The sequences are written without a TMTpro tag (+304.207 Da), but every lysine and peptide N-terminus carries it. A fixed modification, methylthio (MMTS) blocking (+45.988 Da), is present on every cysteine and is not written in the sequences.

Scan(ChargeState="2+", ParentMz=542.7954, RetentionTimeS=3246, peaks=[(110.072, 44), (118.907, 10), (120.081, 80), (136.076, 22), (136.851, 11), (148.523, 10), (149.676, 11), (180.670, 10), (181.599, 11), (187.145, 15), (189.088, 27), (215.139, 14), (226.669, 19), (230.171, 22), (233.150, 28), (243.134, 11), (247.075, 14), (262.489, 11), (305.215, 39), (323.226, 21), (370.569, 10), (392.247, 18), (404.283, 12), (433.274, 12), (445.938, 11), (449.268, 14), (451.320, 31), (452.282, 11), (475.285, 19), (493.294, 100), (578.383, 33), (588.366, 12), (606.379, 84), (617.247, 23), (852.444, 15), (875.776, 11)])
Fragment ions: y2 +TL (233.150), b1 +S (392.247), b2 +T (493.294), b3 +L (606.379), b5 +MD (852.444), y2-H2O (215.139), b2-H2O (475.285), b3-H2O (588.366), a3 (578.383), tag ion (305.215)
Interpretation: STLMDTL
Confidence: 90%
Elemental formula: C40[13C]7H82N8[15N]2O16S
Calculated mass: 1083.5807 Da
Intensity explained: 43%
Bonds covered: 4 of 6
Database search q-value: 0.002
Neutral mass: 1083.576 Da

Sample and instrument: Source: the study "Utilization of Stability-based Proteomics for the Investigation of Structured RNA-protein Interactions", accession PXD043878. organism=Homo sapiens. Experimental condition: strain: LNCaP; material: nuclear lysate. The peptides result from digestion with trypsin. Note that the data were acquired on Orbitrap Exploris 480 with HCD fragmentation.